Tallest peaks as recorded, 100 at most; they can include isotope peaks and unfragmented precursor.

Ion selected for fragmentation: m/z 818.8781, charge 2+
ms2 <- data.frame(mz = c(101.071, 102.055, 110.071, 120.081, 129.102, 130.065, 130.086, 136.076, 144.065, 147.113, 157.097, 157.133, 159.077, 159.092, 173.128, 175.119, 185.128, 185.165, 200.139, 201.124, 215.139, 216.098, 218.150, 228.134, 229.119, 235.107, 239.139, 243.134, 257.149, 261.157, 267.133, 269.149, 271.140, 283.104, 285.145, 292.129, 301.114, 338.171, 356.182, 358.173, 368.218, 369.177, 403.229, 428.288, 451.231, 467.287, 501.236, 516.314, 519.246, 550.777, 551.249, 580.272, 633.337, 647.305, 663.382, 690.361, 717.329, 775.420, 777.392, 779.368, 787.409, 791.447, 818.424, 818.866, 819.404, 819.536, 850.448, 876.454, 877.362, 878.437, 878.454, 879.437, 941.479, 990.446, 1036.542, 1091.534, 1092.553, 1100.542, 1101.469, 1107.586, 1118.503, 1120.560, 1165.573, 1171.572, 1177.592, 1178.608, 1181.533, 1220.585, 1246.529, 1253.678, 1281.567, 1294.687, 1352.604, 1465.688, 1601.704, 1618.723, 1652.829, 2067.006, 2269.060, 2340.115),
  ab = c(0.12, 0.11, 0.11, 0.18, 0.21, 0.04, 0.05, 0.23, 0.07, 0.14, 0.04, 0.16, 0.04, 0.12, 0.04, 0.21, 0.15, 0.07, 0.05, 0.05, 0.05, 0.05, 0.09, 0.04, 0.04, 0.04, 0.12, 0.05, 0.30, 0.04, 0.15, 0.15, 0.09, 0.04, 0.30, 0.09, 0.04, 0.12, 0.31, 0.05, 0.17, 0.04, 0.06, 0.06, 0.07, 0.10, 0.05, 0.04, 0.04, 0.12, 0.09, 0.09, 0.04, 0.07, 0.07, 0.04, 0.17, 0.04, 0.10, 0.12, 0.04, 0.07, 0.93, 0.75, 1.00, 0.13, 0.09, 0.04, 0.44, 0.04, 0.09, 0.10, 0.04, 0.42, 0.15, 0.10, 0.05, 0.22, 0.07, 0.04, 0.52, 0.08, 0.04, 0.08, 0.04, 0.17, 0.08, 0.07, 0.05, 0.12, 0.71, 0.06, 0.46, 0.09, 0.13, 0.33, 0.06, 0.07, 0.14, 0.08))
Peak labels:
175.119: y1 +R
451.231: y3 +FE
580.272: y4 +E
717.329: y5 +H
877.362: y6 +C[Carbamidomethyl]
990.446: y7 +I
1118.503: y8 +Q
1281.567: y9 +Y
1352.604: y10 +A
1465.688: y11 +L
285.145: b2 +[Acetyl]-EL
356.182: b3 +A
519.246: b4 +Y
647.305: b5 +Q
1101.469: y8-NH3
267.133: b2-H2O
338.171: b3-H2O
501.236: b4-H2O
144.065: a1
257.149: a2
157.133: internal LA-CO
185.128: internal LA
235.107: internal AY
292.129: internal YQ
101.071: immonium Q
102.055: immonium E
110.071: immonium H
120.081: immonium F
136.076: immonium Y
What it could be:
#1 [Acetyl]-ELAYQIC[Carbamidomethyl]HEFER (confidence 0.75)
Measured neutral mass: 1635.742 Da

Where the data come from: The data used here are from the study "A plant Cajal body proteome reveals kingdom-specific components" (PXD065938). The sample material stems from Nicotiana benthamiana. The sample: material: leaf nuclear fractions and isolated Cajal bodies; extract: fluorescence-activated sorted nuclei and particles, crosslink reversed; method: label-free, Orbitrap Exploris 480, top20 HCD; pooled peak list. For digestion, trypsin was used. Charge deconvolution was applied to those fragments whose charge was readable.